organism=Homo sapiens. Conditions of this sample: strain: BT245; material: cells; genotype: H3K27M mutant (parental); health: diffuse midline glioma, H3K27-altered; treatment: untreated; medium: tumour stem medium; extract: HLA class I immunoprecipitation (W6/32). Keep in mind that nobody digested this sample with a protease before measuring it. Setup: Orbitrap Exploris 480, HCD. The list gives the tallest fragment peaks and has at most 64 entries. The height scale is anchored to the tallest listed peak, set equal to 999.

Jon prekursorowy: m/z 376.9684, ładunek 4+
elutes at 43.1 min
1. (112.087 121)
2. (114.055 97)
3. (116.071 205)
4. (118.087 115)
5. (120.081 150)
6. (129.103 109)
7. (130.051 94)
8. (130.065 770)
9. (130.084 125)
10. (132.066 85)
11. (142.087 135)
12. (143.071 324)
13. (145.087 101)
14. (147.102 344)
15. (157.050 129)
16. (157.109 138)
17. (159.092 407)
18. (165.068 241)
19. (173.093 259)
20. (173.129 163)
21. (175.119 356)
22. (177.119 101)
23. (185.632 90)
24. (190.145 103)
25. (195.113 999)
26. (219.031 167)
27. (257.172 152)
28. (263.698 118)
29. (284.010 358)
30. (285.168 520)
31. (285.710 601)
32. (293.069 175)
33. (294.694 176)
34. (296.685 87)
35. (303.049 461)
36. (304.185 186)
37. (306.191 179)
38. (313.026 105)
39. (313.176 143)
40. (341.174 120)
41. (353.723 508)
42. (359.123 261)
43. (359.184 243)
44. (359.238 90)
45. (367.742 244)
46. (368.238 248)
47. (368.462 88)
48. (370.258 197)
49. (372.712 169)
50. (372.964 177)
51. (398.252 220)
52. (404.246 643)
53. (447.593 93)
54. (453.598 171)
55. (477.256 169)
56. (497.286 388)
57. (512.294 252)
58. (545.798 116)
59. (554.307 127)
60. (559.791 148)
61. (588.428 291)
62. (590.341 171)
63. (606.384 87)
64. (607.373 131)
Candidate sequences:
#1 RQINWTVLYRR (very high)
Modifications: none | Molecular formula: C68H109N23O16 | Monoisotopic mass: 1503.8423 Da | Mass error: +1.5 ppm | Intensity explained: 36% | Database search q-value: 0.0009 | Organism: Homo sapiens | Stretches of unproven order: R1-Q2, L8-R10
Fragment annotation: y6(2+) at 404.246, b2 at 285.168, y5(2+) at 353.723, imm W at 159.092, y7(2+) at 497.286, y1 at 175.119, b4 at 512.294, b3 at 398.252, a3 at 370.258, y4(2+) at 304.185, p-17(4+)+i at 372.964, y4-17 at 590.341, p-17(4+) at 372.712, y3-17 at 477.256, a2 at 257.172, y1-18 at 157.109, y4 at 607.373, y8(2+) at 554.307, imm R-17 at 112.087, b5-17(2+) at 341.174, y8-17(2+) at 545.798